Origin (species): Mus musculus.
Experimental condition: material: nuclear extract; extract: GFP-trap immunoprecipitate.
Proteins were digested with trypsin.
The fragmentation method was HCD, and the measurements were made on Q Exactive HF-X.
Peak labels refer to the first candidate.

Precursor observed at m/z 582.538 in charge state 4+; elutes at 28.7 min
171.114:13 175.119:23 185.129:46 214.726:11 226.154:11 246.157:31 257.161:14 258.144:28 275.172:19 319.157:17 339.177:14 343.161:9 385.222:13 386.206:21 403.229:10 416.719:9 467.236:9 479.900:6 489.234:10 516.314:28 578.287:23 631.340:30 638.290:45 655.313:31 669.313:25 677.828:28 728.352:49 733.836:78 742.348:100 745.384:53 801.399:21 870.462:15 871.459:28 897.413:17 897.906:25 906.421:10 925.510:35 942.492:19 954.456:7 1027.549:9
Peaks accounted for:
y2 +QK 275.17
y3 +Q 403.23
y4 +L 516.31
y5 +D 631.34
y6 +N 745.38
y15++ 801.40
b6 655.31
b14++ 677.83
b15++ +E 742.35
b18++ +VND 906.42
y2-H2O 257.16
y2-NH3 258.14
y3-H2O 385.22
y3-NH3 386.21
y6-NH3 728.35
b3-NH3 339.18
b6-NH3 638.29
b6-H2O++ 319.16
b14-NH3++ 669.31
b15-NH3++ 733.84
b18-H2O++ 897.41
b18-NH3++ 897.91
b19-NH3++ 954.46
p-NH3++++ 578.29
internal-EVN 343.16
Suggested sequence: QARPSDASAARGGEEVNDLQQK, 0.90
Modified residues: none
Bond coverage: 9 of 21
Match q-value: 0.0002
Taxon: Mus musculus
Order not shown by the fragments: Q1-D6, S8-E14, Q21-K22